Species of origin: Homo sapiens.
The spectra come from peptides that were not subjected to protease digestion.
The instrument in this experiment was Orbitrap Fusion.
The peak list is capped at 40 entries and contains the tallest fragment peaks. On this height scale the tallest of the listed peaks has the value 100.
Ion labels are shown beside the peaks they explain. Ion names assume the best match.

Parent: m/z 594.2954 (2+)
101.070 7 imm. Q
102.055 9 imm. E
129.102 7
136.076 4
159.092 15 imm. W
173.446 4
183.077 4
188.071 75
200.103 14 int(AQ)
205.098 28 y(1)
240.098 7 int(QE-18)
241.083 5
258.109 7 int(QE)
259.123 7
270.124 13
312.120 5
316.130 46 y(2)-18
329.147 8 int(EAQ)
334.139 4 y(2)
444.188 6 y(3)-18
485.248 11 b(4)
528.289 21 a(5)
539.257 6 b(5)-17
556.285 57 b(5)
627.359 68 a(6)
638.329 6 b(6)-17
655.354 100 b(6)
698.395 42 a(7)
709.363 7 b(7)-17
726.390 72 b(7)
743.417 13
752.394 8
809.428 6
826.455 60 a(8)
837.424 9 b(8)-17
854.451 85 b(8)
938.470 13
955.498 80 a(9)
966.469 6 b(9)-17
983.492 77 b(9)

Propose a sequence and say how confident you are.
{"REAQAVAQEW": "near certain"}

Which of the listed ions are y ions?
y1 and y2.

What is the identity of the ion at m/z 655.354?
That peak, m/z 655.354, is b(6): the first 6 residues (REAQAV), charge 1+.